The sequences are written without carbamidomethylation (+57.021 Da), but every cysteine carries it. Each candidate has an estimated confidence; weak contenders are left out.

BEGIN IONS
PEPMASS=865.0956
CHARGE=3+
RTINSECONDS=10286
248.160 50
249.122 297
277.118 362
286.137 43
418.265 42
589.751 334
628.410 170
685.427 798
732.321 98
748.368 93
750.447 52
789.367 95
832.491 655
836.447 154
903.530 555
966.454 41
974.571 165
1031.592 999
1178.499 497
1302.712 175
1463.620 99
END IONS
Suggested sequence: FEAEKDNASADIGDVGAAFGPIAVTK, 90%
Chemical formula: C114H177N29O40 | Calculated mass: 2592.2708 Da | Precursor error: -2.2 ppm | Intensity explained: 94% | Backbone bonds with an ion: 12 of 25 | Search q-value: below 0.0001 | Protein: ABC transporter, periplasmic binding protein (PP_1726, Q88M48) | Location: 81-106 | Protein's organism: Pseudomonas putida | Precursor neutral mass: 2592.265 Da | Stretches of unproven order: F1-E2, A3-D11, G13-D14, P21-I22, A23-V24, T25-K26
Fragment assignments: 248.160: y2, 418.265: y4, 628.410: y6, 685.427: y7, 832.491: y8, 903.530: y9, 974.571: y10, 1031.592: y11, 1302.712: y14, 277.118: b2, 1178.499: b11, 589.751: b11++, 1463.620: b14, 732.321: b14++, 836.447: y18-NH3++, 249.122: a2

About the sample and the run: This one is from Pseudomonas putida KT2440. The sample: strain: PaW85 (KT2440 isogenic); material: whole cells; genotype: rluA deletion; medium: M9 glucose + casamino acids; time: mid-log phase. Protease: trypsin. The peptides were measured on LTQ Orbitrap XL.